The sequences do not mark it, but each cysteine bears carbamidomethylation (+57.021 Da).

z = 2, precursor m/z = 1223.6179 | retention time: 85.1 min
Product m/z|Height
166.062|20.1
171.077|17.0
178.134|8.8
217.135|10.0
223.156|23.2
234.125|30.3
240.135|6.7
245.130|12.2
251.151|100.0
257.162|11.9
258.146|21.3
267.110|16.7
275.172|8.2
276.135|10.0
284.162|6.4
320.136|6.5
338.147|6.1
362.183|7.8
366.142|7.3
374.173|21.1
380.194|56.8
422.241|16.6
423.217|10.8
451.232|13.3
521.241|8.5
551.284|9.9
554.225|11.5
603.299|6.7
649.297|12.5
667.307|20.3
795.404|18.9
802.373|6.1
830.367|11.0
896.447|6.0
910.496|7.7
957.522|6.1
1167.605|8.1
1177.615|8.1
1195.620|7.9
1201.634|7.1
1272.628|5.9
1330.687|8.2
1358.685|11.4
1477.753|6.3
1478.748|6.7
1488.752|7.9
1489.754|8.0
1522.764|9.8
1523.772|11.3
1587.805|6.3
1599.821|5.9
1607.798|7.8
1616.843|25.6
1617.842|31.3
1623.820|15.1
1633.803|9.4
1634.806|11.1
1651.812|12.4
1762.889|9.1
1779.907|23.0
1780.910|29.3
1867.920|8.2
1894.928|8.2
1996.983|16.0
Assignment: LHEATDYPWRPALTPFEFQK, 0.99
Monoisotopic mass: 2445.2117 Da | Precursor error: +3.9 ppm | Explained intensity: 69% | Bond coverage: 12 of 19 | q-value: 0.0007 | Neutral mass: 2445.221 Da | Order not shown by the fragments: L1-H2, P8-R10, P11-L13, P15-F16, Q19-K20
Annotated peaks:
| m/z | ion |
|---|---|
| 275.17 | y2 |
| 422.24 | y3 |
| 551.28 | y4 |
| 795.40 | y6 |
| 896.45 | y7 |
| 1177.62 | y10 |
| 1616.84 | y13 |
| 1779.91 | y14 |
| 1894.93 | y15 |
| 251.15 | b2 |
| 380.19 | b3 |
| 451.23 | b4 |
| 667.31 | b6 |
| 830.37 | b7 |
| 1651.81 | b14 |
| 257.16 | y2-H2O |
| 258.15 | y2-NH3 |
| 1599.82 | y13-NH3 |
| 1762.89 | y14-NH3 |
| 362.18 | b3-H2O |
| 649.30 | b6-H2O |
| 1633.80 | b14-H2O |
| 1634.81 | b14-NH3 |
| 223.16 | a2 |
| 802.37 | a7 |
| 1623.82 | a14 |
| 217.14 | internal-PF-CO |
| 245.13 | internal-PF |
| 267.11 | internal-HE |
| 276.14 | internal-FQ |
| 320.14 | internal-HEA-H2O |
| 338.15 | internal-HEA |
| 374.17 | internal-PFE |
| 521.24 | internal-PFEF |
| 1617.84 | y13+i |
| 1780.91 | y14+i |

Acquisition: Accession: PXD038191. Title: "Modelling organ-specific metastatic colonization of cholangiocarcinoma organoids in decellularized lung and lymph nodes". The specimen is from Homo sapiens. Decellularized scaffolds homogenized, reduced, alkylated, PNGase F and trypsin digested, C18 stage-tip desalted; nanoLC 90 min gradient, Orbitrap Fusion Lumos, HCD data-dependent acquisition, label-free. Experimental condition: material: decellularized lung tissue. The sample was digested using trypsin. The peptide ions were fragmented by HCD; the mass spectrometer was Orbitrap Fusion Lumos.